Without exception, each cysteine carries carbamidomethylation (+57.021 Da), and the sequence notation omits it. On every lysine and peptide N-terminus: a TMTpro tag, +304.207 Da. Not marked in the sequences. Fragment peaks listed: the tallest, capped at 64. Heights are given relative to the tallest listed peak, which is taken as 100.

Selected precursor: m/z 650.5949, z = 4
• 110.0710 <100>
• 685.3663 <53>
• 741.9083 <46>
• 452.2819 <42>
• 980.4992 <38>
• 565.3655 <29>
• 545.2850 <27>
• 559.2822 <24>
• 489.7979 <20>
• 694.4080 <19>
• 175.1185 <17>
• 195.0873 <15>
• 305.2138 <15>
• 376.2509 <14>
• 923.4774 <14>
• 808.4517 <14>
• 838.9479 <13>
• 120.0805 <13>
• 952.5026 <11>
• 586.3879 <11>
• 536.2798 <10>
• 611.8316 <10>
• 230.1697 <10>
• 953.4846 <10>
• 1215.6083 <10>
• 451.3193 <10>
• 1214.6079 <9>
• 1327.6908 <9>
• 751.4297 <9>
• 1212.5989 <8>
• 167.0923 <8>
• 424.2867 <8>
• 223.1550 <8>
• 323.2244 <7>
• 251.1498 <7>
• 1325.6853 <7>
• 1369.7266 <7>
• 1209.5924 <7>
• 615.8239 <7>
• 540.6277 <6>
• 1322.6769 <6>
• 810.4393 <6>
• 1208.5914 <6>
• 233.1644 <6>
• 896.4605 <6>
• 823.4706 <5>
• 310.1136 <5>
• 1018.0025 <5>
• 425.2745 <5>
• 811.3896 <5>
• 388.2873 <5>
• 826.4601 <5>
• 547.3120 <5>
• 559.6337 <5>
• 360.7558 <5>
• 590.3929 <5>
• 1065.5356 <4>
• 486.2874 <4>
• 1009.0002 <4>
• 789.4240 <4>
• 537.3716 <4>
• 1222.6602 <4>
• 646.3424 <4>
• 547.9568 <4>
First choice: FIEGGDGHLFEDEEIKR (secure)
Molecular formula: C104[13C]14H181N25[15N]4O36
Theoretical neutral mass: 2598.3575 Da
Intensity explained: 77%
Cleavages seen: 15 of 16
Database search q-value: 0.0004
Organism: Homo sapiens
Observed mass: 2598.350 Da
Order not shown by the fragments: I15-K16
Explained peaks: 110.0710 [H immonium] | 120.0805 [F immonium] | 167.0923 [internal-GH-CO] | 175.1185 [y1+] | 195.0873 [internal-GH] | 223.1550 [internal-HL-CO] | 251.1498 [internal-HL] | 305.2138 [intact tag] | 310.1136 [internal-DGH] | 360.7558 [y3++] | 424.2867 [a1+] | 425.2745 [y4++] | 452.2819 [b1+] | 489.7979 [y5++] | 537.3716 [a2+] | 540.6277 [y10+++] | 547.3120 [y6++] | 559.2822 [b8++] | 559.6337 [y11+++] | 565.3655 [b2+] | 590.3929 [y2-NH3+] | 611.8316 [y7++] | 615.8239 [b9++] | 646.3424 [prec-NH3++++] | 685.3663 [y8++] | 694.4080 [b3+] | 741.9083 [y9++] | 751.4297 [b4+] | 808.4517 [b5+] | 810.4393 [y10++] | 811.3896 [b12++] | 838.9479 [y11++] | 896.4605 [y12++] | 923.4774 [b6+] | 952.5026 [a7+] | 953.4846 [y14++] | 980.4992 [b7+] | 1009.0002 [y15-H2O++] | 1018.0025 [y15++] | 1065.5356 [y16-H2O++] | 1222.6602 [y7+] | 1369.7266 [y8+]

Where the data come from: Taxonomy: Homo sapiens. Digestion: trypsin. The peptide ions were fragmented by HCD; the mass spectrometer was Orbitrap Exploris 480.